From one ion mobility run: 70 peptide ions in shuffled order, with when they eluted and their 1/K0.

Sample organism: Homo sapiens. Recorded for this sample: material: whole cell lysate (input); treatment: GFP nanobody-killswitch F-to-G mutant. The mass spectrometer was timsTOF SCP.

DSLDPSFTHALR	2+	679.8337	32.2	0.975
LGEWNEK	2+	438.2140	18.4	0.771
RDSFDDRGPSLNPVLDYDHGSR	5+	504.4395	32.3	0.842
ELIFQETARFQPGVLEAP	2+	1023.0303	51.9	1.192
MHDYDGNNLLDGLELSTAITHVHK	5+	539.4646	46.0	0.796
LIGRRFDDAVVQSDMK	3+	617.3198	27.4	0.872
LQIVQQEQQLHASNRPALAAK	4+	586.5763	27.0	0.895
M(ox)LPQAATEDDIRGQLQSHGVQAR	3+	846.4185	32.7	1.080
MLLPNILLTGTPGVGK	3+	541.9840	56.5	0.830
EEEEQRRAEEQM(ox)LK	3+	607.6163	16.0	0.840
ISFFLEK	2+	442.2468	40.6	0.760
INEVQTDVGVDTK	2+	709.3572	22.2	0.988
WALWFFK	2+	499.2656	58.6	0.795
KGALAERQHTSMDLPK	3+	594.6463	16.6	0.873
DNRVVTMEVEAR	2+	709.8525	23.7	1.006
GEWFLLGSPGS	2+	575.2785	54.1	0.862
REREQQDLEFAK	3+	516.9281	16.2	0.826
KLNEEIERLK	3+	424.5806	19.6	0.730
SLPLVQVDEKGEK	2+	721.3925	28.4	1.049
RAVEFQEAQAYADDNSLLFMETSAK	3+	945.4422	45.1	1.015
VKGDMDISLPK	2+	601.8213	28.6	0.936
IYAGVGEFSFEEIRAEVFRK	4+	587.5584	51.4	0.855
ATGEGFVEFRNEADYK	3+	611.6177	30.3	0.867
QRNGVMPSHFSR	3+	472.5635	16.6	0.778
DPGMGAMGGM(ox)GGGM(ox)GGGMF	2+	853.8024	39.1	1.055
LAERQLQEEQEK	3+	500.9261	13.6	0.782
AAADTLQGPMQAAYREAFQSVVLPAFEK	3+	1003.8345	60.1	1.051
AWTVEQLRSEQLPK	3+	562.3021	35.1	0.837
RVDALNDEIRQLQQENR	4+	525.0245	32.6	0.768
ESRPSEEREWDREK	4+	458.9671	12.0	0.711
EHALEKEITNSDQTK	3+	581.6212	11.7	0.877
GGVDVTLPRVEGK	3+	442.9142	30.0	0.782
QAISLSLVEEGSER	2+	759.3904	38.5	1.018
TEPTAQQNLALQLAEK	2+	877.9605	35.6	1.105
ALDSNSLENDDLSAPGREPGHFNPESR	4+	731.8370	30.2	0.966
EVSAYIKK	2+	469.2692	14.4	0.822
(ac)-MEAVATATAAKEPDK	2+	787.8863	31.3	1.098
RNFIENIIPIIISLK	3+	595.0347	63.0	0.847
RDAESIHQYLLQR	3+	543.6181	25.6	0.882
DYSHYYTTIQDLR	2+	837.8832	35.9	1.068
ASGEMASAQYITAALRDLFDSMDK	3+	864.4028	63.6	1.100
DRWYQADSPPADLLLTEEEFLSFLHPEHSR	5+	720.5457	62.7	0.944
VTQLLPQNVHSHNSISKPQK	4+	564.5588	19.4	0.856
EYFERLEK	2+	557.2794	21.5	0.904
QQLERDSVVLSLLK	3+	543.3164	42.7	0.822
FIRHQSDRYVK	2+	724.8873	11.3	1.000
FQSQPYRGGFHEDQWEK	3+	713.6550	25.0	0.963
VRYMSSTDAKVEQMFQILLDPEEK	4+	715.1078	57.2	0.945
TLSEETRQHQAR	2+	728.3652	10.8	1.004
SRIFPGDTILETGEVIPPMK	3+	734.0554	48.5	0.990
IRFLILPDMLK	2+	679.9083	53.3	0.998
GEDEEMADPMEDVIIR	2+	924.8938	43.7	1.116
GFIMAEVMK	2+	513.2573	40.6	0.848
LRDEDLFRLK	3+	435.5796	31.2	0.738
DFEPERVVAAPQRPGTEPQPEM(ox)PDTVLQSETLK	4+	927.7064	41.9	0.937
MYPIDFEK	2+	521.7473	35.0	0.874
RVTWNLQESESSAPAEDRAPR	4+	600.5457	25.7	0.899
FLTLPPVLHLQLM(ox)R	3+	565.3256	54.1	0.810
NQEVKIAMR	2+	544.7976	17.0	0.876
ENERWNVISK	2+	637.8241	22.4	0.937
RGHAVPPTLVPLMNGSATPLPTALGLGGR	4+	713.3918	52.2	0.993
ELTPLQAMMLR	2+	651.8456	49.2	0.945
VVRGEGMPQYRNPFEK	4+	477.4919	28.4	0.784
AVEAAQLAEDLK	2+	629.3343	34.9	0.961
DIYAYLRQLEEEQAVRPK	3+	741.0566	48.0	0.965
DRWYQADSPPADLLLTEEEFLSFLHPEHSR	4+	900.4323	62.8	1.039
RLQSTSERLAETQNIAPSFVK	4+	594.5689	32.2	0.921
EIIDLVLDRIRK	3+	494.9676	46.2	0.753
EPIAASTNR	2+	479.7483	12.3	0.823
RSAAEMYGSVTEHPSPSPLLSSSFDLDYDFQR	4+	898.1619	48.1	0.949